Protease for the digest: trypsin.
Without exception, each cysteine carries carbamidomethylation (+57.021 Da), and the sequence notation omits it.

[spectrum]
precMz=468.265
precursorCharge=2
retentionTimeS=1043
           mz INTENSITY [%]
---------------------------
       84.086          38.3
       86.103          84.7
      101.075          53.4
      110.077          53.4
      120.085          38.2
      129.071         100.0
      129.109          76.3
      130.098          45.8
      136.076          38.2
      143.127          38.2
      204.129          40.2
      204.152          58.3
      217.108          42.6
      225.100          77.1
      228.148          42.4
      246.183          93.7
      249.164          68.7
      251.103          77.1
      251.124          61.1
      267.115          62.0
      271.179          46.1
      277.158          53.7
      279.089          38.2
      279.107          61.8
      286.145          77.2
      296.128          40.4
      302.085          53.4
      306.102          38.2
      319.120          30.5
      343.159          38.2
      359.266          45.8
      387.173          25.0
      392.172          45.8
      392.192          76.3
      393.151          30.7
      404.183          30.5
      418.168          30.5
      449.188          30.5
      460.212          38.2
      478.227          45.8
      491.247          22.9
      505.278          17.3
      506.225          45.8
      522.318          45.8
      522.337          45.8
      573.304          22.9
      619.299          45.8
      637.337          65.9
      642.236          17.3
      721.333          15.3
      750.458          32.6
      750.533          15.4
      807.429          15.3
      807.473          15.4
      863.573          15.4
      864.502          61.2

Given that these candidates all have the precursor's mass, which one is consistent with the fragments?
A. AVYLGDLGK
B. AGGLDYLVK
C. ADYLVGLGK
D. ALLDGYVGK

Option B: AGGLDYLVK.

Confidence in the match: almost certain, 99%
Annotated peaks: a2 (101.08), b2 (129.07), Y immonium (136.08), y2 (246.18), y3 (359.27), y4 (522.34), y5 (637.34), y6 (750.46), y7 (807.47), y8 (864.50)